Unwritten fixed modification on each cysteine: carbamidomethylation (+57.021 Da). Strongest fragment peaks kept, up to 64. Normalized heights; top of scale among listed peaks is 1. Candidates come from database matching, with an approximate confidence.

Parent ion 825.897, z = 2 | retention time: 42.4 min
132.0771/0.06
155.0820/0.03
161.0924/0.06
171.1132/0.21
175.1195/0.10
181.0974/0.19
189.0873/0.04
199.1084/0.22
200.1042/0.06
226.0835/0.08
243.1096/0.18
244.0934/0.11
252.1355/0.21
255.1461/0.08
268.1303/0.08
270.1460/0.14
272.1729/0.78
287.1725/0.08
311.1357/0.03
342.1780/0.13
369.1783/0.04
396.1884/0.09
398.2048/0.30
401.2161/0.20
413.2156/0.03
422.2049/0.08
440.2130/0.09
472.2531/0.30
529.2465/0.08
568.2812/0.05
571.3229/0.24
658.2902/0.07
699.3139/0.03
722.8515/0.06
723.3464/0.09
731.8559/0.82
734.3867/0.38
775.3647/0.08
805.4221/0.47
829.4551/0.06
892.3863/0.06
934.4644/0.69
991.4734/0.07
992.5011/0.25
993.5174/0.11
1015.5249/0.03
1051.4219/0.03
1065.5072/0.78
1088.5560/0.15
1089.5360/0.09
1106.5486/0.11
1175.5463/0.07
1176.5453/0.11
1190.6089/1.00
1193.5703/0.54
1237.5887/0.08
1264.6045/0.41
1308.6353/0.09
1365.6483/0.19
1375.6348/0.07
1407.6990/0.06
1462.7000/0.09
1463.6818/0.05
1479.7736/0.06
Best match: TSPTAQMEAYVAEPR
Probability: 99%
Formula: C70H111N19O25S | Share of listed intensity explained: 71% | Bond coverage: 14 of 14 | Source protein: NHS-like protein 2 (NHSL2, Q5HYW2) | Protein positions: 1016-1030 | Species: Homo sapiens | Precursor neutral mass: 1649.779 Da
Explained peaks: a2 at 161.0924, int VA at 171.1132, y1 at 175.1195, int PT-H2O at 181.0974, b2 at 189.0873, int PT at 199.1084, int AQ at 200.1042, int PTA-H2O at 252.1355, y2-NH3 at 255.1461, b3-H2O at 268.1303, int PTA at 270.1460, y2 at 272.1729, b4-H2O at 369.1783, int PTAQ at 398.2048, y3 at 401.2161, b5-H2O at 440.2130, y4 at 472.2531, int PTAQM at 529.2465, y5 at 571.3229, int PTAQME at 658.2902, b7-H2O at 699.3139, y13-H2O(2+) at 722.8515, y13-NH3(2+) at 723.3464, y13(2+) at 731.8559, y6 at 734.3867, y14(2+) at 775.3647, y7 at 805.4221, y8 at 934.4644, y9 at 1065.5072, y10-H2O at 1175.5463, y10-NH3 at 1176.5453, y10 at 1193.5703, y11 at 1264.6045, y12 at 1365.6483, y13 at 1462.7000

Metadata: The sample comes from Homo sapiens. Fragmentation by HCD.